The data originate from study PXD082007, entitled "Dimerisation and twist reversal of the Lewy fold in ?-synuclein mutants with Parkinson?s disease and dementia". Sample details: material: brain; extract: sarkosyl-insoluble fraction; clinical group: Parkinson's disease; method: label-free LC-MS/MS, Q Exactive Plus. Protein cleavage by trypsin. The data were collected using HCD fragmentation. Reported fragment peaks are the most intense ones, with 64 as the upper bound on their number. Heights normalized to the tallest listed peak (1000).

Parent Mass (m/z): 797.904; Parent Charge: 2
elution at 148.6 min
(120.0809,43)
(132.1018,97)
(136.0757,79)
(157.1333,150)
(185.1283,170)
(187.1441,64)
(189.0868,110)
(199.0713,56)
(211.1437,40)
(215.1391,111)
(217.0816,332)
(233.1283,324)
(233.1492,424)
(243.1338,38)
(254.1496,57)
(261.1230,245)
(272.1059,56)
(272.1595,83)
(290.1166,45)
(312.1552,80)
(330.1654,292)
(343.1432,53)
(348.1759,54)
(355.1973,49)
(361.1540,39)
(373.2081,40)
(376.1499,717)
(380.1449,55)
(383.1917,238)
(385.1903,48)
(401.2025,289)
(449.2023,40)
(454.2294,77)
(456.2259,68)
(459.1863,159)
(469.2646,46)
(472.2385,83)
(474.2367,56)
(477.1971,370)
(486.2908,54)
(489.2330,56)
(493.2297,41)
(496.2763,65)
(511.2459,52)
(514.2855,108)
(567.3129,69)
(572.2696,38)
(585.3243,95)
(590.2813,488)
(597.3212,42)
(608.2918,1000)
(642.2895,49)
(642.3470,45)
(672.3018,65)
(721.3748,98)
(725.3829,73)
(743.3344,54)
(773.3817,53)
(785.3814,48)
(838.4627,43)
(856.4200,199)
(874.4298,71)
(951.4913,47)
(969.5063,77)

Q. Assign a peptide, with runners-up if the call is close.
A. ALSEIAGMTLPYDTL
Conf.: 99%
Could also be: none found

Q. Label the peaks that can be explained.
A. {"132.1018": "y1", "136.0757": "Imm-Y", "157.1333": "a2", "185.1283": "b2", "189.0868": "int(SE-CO)", "199.0713": "int(SE-H2O)", "211.1437": "int(LP)", "215.1391": "y2-H2O", "217.0816": "int(SE)", "233.1283": "int(PY-CO)", "233.1492": "y2", "243.1338": "int(EI)", "254.1496": "b3-H2O", "261.1230": "int(PY)", "272.1059": "int(GMT-H2O)", "272.1595": "b3", "290.1166": "int(GMT)", "330.1654": "y3-H2O", "348.1759": "y3", "361.1540": "int(AGMT)", "373.2081": "a4", "376.1499": "int(PYD)", "380.1449": "int(YDT)", "383.1917": "b4-H2O", "401.2025": "b4", "477.1971": "int(PYDT)", "486.2908": "a5", "489.2330": "int(LPYD)", "493.2297": "y4-H2O", "496.2763": "b5-H2O", "514.2855": "b5", "567.3129": "b6-H2O", "585.3243": "b6", "590.2813": "y5-H2O", "608.2918": "y5", "642.3470": "b7", "721.3748": "y6", "773.3817": "b8", "856.4200": "b9-H2O", "874.4298": "b9", "969.5063": "b10-H2O"}

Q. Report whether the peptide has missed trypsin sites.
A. Zero missed sites.

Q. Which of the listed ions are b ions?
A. b2, b3, b4, b5, b6, b7, b8 and b9.

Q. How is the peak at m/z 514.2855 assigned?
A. m/z 514.2855 is identified as b5, representing the first 5 residues (ALSEI), charge 1+.

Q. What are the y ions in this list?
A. y1, y2, y3, y5 and y6.